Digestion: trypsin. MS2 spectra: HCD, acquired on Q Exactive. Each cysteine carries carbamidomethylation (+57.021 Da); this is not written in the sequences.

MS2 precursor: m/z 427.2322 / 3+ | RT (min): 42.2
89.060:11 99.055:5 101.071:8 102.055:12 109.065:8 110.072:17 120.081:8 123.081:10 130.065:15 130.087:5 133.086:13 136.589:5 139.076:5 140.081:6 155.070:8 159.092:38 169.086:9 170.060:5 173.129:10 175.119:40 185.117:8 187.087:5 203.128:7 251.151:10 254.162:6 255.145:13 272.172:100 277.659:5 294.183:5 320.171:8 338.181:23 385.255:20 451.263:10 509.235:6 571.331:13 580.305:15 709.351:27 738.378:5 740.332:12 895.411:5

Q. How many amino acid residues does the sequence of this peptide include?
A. It has 10 residues.

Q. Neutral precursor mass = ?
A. 1278.675 Da, the result of (m/z minus 1.00728) times 3.

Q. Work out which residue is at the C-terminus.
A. Arginine, symbol R.

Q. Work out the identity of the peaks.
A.
102.055 immonium E
110.072 immonium H
136.589 y2 2+
159.092 immonium W
173.129 a2
175.119 y1
251.151 internal LH
254.162 y2-H2O
255.145 y2-NH3
272.172 y2
277.659 y4-NH3 2+
320.171 b3-H2O
338.181 b3
385.255 y3
451.263 b4
509.235 internal HLEE
571.331 y4
580.305 b5
709.351 b6

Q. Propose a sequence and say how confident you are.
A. SLHLEEWIPR (very strong, 99%)

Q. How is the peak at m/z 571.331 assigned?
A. The identity of the m/z 571.331 peak is y4: the last 4 residues (WIPR), charge 1+.

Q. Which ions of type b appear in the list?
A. b3, b4, b5 and b6.

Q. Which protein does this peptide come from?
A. HAD hydrolase, family IA, variant 1 (ANACAC_01525, B0MD82, Anaerostipes caccae), residues 122 to 131.